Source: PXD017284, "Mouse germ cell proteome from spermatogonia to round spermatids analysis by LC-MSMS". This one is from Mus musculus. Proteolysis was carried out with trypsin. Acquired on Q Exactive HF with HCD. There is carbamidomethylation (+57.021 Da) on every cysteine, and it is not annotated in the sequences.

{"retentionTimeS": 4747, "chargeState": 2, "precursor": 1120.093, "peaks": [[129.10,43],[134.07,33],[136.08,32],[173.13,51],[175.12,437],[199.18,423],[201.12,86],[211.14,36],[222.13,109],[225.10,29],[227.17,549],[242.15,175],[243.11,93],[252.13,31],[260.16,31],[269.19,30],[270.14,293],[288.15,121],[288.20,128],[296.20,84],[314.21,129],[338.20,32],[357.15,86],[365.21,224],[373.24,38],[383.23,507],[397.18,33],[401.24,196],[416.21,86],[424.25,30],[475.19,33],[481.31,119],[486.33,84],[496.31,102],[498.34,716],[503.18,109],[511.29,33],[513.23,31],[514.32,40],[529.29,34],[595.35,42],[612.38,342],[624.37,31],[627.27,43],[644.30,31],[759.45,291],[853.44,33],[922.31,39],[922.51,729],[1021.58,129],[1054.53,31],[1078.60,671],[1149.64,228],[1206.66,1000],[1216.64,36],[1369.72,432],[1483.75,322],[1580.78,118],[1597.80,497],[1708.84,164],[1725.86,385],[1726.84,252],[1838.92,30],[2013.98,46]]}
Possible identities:
#1 IISSIQNNYGAGVYFNPLIR | almost certain
Mods: none; Theoretical neutral mass: 2238.1797 Da; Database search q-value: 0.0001; Source protein: Phosphatidate cytidylyltransferase, mitochondrial (Tamm41, Q3TUH1); Taxon: Mus musculus; Residues the ladder does not order: none
Peak identities:
136.08 imm(Y)
173.13 IS-CO internal
175.12 y1
199.18 a2
201.12 IS internal
211.14 PL internal
227.17 b2
242.15 IQ internal
243.11 QN internal
270.14 ISS-H2O internal
288.15 ISS internal
288.20 y2
296.20 b3-H2O
314.21 b3
357.15 QNN internal
373.24 a4
383.23 b4-H2O
401.24 b4
416.21 SSIQ internal
481.31 y4-NH3
486.33 a5
496.31 b5-H2O
498.34 y4
514.32 b5
595.35 y5-NH3
612.38 y5
624.37 b6-H2O
759.45 y6
853.44 b8-NH3
922.51 y7
1021.58 y8
1054.53 y19-H2O++
1078.60 y9
1149.64 y10
1206.66 y11
1369.72 y12
1483.75 y13
1580.78 y14-NH3
1597.80 y14
1708.84 y15-NH3
1725.86 y15
1838.92 b17